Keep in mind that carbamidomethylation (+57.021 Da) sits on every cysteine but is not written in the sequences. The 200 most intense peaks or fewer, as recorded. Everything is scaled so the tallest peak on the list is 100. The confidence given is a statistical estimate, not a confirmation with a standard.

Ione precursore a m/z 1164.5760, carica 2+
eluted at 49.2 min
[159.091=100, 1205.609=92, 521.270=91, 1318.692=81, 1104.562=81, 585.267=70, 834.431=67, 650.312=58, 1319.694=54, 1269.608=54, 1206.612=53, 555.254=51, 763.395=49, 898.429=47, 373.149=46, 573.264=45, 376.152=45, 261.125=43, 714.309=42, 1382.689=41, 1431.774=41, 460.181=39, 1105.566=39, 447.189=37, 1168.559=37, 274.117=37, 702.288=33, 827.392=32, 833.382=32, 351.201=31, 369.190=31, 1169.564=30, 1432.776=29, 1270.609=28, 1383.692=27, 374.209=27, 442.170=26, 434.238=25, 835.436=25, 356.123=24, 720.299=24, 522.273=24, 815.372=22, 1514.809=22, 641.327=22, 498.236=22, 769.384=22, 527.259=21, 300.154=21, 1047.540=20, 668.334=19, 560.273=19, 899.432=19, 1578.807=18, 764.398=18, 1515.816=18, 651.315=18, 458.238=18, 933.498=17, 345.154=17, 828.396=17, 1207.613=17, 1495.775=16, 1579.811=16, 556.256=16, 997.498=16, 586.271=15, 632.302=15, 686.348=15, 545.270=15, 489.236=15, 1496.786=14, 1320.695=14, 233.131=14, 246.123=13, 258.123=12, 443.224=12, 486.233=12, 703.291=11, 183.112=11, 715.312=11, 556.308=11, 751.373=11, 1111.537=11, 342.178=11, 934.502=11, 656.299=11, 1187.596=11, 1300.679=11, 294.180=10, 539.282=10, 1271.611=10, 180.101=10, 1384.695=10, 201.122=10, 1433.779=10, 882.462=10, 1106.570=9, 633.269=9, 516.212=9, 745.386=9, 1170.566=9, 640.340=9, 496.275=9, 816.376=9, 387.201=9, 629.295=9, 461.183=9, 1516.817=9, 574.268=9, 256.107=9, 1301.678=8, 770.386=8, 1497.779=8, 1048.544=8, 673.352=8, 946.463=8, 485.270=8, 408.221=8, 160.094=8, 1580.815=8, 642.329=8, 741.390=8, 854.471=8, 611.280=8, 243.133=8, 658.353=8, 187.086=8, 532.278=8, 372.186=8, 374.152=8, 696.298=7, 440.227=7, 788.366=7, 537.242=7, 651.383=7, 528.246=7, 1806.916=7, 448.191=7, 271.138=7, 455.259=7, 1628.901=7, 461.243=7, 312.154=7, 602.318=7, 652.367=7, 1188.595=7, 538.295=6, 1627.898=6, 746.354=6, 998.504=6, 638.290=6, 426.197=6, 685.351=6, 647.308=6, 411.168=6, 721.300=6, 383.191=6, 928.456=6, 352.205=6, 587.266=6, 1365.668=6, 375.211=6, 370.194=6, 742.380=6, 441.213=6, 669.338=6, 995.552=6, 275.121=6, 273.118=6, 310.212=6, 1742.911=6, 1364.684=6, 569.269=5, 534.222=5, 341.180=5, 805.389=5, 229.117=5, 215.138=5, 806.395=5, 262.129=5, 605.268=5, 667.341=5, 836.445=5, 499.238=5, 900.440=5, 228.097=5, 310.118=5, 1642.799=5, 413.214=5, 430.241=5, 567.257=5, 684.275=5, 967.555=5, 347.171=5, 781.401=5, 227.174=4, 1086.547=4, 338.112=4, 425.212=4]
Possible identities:
1. ISWADLM(+15.99)ILTGNVALESM(+15.99)GFK (prob. 99%)
Modified residues: oxidation on M7 and oxidation on M18; Chemical formula: C104H166N24O32S2; Monoisotopic mass: 2327.1541 Da; Intensity explained: 74%; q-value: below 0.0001; From protein: Catalase-peroxidase (katG, A5FD11); Residues: 152-172; Organism: Flavobacterium johnsoniae; Residues the ladder does not order: I1-S2, F20-K21
Peak assignments: immonium W = 159.091, immonium W M+1 = 160.094, b2-H2O = 183.112, b2 = 201.122, int GNV = 271.138, int TGN = 273.118, y2 = 294.180, int ADL = 300.154, int GNVA = 342.178, int SWA = 345.154, y3 = 351.201, y3 M+1 = 352.205, b3-H2O = 369.190, b3-H2O M+1 = 370.194, int TGNV = 372.186, int WAD = 373.149, int WAD M+1 = 374.152, int LM(+15.99)I = 374.209, int LM(+15.99)I M+1 = 375.211, int DLM(+15.99) = 376.152, b3 = 387.201, a4 = 430.241, y4-CH4SO = 434.238, b4-H2O = 440.227, int ADLM(+15.99) = 447.189, int ADLM(+15.99) M+1 = 448.191, b4 = 458.238, int SWAD = 460.181, int SWAD M+1 = 461.183, int WADL = 486.233, int DLM(+15.99)I = 489.236, y4 = 498.236, y4 M+1 = 499.238, y5-CH4SO = 521.270, y5-CH4SO M+1 = 522.273, a5 = 545.270, b5-H2O = 555.254, b5-H2O M+1 = 556.256, y5-H2O = 567.257, b5 = 573.264, b5 M+1 = 574.268, y5 = 585.267, y5 M+1 = 586.271, y6-CH4SO = 650.312, y6-CH4SO M+1 = 651.315, a6 = 658.353, b6-H2O = 668.334, b6-H2O M+1 = 669.338, b6 = 686.348, y6-H2O = 696.298, y6 = 714.309, y6 M+1 = 715.312, y7-CH4SO = 763.395, y7-CH4SO M+1 = 764.398, b7-CH4SO = 769.384, b7-CH4SO M+1 = 770.386, a7 = 805.389, a7 M+1 = 806.395, b7-H2O = 815.372, b7-H2O M+1 = 816.376, y7 = 827.392, y7 M+1 = 828.396, b7 = 833.382, y8-CH4SO = 834.431, y8-CH4SO M+1 = 835.436, y8-CH4SO M+2 = 836.445, b8-CH4SO = 882.462, y8 = 898.429, y8 M+1 = 899.432, y8 M+2 = 900.440, b8-H2O = 928.456, y9-CH4SO = 933.498, y9-CH4SO M+1 = 934.502, b8 = 946.463, b9-CH4SO = 995.552, y9 = 997.498, y9 M+1 = 998.504, y10-CH4SO = 1047.540, y10-CH4SO M+1 = 1048.544, y11-CH4SO = 1104.562, y11-CH4SO M+1 = 1105.566, y11-CH4SO M+2 = 1106.570, y10 = 1111.537, y11 = 1168.559, y11 M+1 = 1169.564, y11 M+2 = 1170.566, y12-CH4SO = 1205.609, y12-CH4SO M+1 = 1206.612, y12-CH4SO M+2 = 1207.613, y12 = 1269.608, y12 M+1 = 1270.609, y12 M+2 = 1271.611, y13-CH4SO = 1318.692, y13-CH4SO M+1 = 1319.694, y13-CH4SO M+2 = 1320.695, y13-H2O = 1364.684, y13-NH3 = 1365.668, y13 = 1382.689, y13 M+1 = 1383.692, y13 M+2 = 1384.695, y14-CH4SO = 1431.774, y14-CH4SO M+1 = 1432.776, y14-CH4SO M+2 = 1433.779, y14 = 1495.775, y14 M+1 = 1496.786, y14 M+2 = 1497.779, y15-CH4SO = 1578.807, y15-CH4SO M+1 = 1579.811, y15-CH4SO M+2 = 1580.815, y15 = 1642.799, y17-CH4SO = 1806.916

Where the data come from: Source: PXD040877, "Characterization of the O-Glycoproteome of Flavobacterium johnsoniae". Biological source: Flavobacterium johnsoniae UW101. The study characterises the O-glycoproteome of the gliding Bacteroidota bacterium Flavobacterium johnsoniae, identifying glycosylation sites and the major glycan structure. Cells were fractionated into membrane (cell envelope), soluble and culture fluid fractions. Each fraction was separated by SDS-PAGE into 12 bands and analysed. Proteins were proteolysed with trypsin. Instrument: Orbitrap Fusion Lumos.